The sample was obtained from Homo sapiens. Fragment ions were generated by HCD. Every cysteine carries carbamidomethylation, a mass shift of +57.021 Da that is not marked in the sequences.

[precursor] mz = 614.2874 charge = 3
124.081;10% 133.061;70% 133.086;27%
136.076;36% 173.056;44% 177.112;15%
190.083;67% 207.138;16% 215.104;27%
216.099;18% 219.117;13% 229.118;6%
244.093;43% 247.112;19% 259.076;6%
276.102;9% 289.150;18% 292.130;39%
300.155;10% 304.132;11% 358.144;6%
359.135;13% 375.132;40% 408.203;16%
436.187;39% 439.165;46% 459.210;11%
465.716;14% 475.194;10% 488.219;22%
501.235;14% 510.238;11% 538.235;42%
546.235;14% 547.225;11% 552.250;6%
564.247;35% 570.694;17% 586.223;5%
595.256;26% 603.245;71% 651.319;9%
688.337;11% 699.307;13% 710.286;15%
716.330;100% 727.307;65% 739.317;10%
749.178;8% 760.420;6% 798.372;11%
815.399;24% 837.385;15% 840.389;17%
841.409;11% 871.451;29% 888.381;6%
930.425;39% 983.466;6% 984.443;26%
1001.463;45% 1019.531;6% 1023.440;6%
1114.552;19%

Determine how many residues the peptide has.
16 amino acid residues.

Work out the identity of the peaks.
mz,ion
133.061,y1
136.076,immonium Y
173.056,y2-NH3
190.083,y2
215.104,internal VD
216.099,a2
219.117,internal M(+15.99)V-CO
229.118,internal LD
244.093,b2
247.112,internal M(+15.99)V
276.102,internal QM(+15.99)
289.150,y3
292.130,internal YQ
300.155,internal DAI
304.132,internal M(+15.99)VG
375.132,b3
436.187,y4
439.165,internal YQM(+15.99)
488.219,b4
538.235,internal YQM(+15.99)V
552.250,internal IYQM(+15.99)
564.247,y5
586.223,b5-NH3
603.245,b5
688.337,a6
699.307,b6-NH3
710.286,y6-NH3
716.330,b6
727.307,y6
798.372,b7-NH3
815.399,b7
840.389,y7
930.425,b8
984.443,b9-NH3
1001.463,b9
1114.552,b10

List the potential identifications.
{"NEMLDIVDAIYQM(+15.99)VGN": "99%"}

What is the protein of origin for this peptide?
Neuronal calcium sensor 1 (NCS1, P62166), residues 119 to 134.

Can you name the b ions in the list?
b2, b3, b4, b5, b6, b7, b8, b9 and b10.